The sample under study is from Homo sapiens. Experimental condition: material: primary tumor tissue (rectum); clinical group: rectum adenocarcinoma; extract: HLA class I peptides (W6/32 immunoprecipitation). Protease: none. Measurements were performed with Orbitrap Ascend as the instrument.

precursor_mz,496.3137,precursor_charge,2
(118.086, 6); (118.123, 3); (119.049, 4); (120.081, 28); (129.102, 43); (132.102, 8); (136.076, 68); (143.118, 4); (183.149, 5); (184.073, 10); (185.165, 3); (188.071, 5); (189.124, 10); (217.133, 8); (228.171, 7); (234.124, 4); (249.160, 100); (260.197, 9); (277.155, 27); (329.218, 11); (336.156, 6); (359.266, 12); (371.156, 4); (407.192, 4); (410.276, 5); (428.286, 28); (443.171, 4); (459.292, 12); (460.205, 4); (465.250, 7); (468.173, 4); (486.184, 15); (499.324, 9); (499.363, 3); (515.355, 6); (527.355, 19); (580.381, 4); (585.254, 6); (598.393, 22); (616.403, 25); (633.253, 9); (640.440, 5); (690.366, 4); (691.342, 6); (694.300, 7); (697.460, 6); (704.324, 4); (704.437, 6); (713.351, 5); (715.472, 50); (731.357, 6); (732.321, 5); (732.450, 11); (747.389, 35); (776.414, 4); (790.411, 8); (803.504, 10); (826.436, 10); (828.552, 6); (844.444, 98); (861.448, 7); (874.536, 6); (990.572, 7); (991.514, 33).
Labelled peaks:
y1: 118.086
y2: 189.124
y5: 515.355
y6: 616.403
y7: 715.472
y8: 828.552
b2: 277.155
b6: 704.437
b7: 803.504
b8: 874.536
y6-H2O: 598.393
y7-H2O: 697.460
a2: 249.160
int. VTK: 329.218
int. VTKV: 428.286
imm Y: 136.076
What it could be: {"YLVTKVVAV": "99%"}
Mods: none; Formula: C48H82N10O12; Intensity explained: 43%; Backbone bonds with an ion: 7 of 8; Measured neutral mass: 990.613 Da; Order not shown by the fragments: K5-V6
Likely interfering peptide: FPGSEDVKL (2+, m/z 496.26): y1 132.102, y2 260.197, y3 359.266, b6 633.253, y6 690.366, b7 732.321, y7 747.389, y8 844.444